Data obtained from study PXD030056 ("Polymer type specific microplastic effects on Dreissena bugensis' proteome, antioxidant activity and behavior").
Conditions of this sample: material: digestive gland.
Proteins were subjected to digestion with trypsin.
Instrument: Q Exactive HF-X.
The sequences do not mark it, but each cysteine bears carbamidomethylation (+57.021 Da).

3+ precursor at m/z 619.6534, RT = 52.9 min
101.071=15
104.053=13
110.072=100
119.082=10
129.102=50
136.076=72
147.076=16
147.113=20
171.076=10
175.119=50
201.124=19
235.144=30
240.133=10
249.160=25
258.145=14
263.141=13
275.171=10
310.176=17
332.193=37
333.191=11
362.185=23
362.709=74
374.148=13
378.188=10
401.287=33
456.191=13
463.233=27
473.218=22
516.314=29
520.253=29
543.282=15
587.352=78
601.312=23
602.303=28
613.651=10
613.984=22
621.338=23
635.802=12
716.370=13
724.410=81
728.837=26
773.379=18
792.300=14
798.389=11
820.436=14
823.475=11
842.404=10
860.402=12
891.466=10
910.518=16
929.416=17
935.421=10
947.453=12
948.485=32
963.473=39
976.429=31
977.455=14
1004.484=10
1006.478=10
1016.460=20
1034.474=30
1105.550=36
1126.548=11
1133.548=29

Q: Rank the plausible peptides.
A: {"RLEESTGSSSVHADLIR": 0.99}

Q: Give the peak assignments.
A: 110.072 Imm-H; 724.410 y6; 587.352 y5; 362.709 y6^2+; 175.119 y1; 1105.550 a11; 401.287 y3; 1034.474 b10; 1133.548 b11; 516.314 y4; 728.837 b14^2+; 613.984 precursor-NH3^3+; 1016.460 b10-H2O; 773.379 b7; 910.518 y8; 635.802 b12^2+; 823.475 y7; 1006.478 a10; 842.404 b8-H2O; 613.651 precursor-H2O^3+; 378.188 b7-H2O^2+